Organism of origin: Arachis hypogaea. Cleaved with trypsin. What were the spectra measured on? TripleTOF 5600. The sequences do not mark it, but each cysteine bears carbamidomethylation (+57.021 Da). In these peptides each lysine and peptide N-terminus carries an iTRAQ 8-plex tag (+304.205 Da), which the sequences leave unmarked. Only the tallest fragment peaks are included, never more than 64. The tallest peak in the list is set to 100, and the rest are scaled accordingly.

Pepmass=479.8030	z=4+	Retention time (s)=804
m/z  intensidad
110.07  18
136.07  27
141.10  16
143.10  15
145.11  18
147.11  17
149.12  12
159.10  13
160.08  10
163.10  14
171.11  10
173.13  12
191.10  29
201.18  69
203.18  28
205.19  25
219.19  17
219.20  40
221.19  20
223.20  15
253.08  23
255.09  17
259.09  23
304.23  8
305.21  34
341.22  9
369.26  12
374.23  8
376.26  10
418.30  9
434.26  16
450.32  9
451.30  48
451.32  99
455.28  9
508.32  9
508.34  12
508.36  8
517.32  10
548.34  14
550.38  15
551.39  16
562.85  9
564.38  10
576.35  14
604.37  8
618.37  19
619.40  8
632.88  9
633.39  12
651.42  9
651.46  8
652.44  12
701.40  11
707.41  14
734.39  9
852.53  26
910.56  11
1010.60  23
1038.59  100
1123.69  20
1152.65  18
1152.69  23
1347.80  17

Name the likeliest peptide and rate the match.
LDLRVNHTLVK, 0.99

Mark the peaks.
451.32: y1, 418.30: b1, 451.30: b5(2+), 508.32: b6(2+), 1152.69: b7, 618.37: b8-H2O(2+), 110.07: imm. H

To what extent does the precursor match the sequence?
Computed m/z 479.8030, giving 0.0 ppm error.

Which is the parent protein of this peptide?
Chromatin structure-remodeling complex protein BSH (Ahy_A01g000569, A0A445EKR1), residues 103 to 113.

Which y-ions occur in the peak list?
y1.

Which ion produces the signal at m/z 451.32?
Identity of m/z 451.32: y1 - the last residue (K), charge 1+.